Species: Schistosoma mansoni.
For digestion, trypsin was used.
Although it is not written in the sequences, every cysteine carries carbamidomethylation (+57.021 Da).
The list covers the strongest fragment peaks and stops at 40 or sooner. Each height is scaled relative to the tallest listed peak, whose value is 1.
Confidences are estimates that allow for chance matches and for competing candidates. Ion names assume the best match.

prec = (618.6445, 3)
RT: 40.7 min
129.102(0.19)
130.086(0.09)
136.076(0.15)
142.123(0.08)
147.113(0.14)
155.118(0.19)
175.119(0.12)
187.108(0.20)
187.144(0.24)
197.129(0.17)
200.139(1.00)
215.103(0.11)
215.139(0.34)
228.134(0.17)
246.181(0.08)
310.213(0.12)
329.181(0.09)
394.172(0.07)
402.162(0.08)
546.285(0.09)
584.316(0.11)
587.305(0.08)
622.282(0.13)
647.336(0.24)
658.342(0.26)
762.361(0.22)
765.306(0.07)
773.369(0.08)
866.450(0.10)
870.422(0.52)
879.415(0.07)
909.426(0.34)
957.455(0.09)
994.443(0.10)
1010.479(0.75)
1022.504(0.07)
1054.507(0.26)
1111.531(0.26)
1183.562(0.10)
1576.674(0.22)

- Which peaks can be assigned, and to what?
  y1 175.119
a2 187.144
b2-H2O 197.129
b2 215.139
b3-H2O 310.213
y4 587.305
y5 658.342
y6 773.369
y7 870.422
y8 957.455
y9 1054.507
y10 1111.531

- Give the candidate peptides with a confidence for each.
    LTIAGTDAGPSPDAHQFR | 0.99

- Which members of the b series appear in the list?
  b2.